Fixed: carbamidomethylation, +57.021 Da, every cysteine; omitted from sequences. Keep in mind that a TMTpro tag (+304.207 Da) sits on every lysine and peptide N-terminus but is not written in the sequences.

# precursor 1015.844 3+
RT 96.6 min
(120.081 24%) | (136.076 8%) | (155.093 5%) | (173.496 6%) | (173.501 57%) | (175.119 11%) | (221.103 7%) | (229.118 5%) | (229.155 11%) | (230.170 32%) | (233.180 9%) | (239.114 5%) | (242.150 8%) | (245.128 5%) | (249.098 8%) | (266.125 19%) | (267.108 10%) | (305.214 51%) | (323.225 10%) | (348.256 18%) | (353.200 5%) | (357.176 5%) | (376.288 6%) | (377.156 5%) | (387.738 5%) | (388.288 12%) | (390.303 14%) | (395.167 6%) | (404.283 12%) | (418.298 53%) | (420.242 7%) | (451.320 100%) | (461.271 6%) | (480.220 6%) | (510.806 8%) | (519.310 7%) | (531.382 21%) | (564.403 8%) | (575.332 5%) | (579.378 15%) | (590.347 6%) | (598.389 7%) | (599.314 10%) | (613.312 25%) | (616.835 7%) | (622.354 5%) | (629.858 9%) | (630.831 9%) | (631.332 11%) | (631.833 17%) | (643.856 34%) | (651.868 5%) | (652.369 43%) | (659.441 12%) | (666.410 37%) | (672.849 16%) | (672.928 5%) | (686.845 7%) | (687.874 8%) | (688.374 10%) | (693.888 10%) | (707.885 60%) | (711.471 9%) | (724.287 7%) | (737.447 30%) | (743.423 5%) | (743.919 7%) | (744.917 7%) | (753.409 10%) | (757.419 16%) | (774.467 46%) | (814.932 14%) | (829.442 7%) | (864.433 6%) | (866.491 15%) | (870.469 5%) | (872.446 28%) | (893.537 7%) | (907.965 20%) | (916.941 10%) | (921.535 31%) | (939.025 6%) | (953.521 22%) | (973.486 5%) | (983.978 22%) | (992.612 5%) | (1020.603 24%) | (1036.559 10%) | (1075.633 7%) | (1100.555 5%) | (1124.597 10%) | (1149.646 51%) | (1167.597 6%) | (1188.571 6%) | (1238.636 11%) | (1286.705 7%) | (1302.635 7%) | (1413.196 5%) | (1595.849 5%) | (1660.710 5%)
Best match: ILQDFVEHQVDDAMM[Oxidation]SEASQK [0.98]
Modified residues: oxidation on M15 | Calculated mass: 3044.5080 Da | Intensity explained: 59% | Bond coverage: 20 of 20 | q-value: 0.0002 | Source protein: Asparagine synthetase [glutamine-hydrolyzing] (Asns, P49088) | Precursor neutral mass: 3044.510 Da | Stretches of unproven order: none
Marked peaks: Imm-F (120.081), internal VE (229.118), internal EH-CO (239.114), internal LQ (242.150), internal EH-H2O (249.098), internal HQ (266.125), internal EH (267.108), whole tag (305.214), internal LQD (357.176), internal EHQ-H2O (377.156), a1 (390.303), internal EHQ (395.167), b1 (418.298), y1 (451.320), internal HQVD (480.220), b2 (531.382), y2 (579.378), b8++ (643.856), b3 (659.441), y3 (666.410), b9++ (707.885), y4 (737.447), b10++ (757.419), b4 (774.467), b11++ (814.932), y5 (866.491), b12++ (872.446), a5 (893.537), b13++ (907.965), b5 (921.535), y6 (953.521), b14++ (973.486), a6 (992.612), b6 (1020.603), y7-CH4SO (1036.559), y7 (1100.555), b7 (1149.646), y8-CH4SO (1167.597), y9-CH4SO (1238.636), b8 (1286.705), y9 (1302.635)

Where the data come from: The biological source of the sample is Rattus norvegicus. The sample: material: whole brain. Protease: trypsin. MS/MS on Orbitrap Fusion, fragmentation by HCD.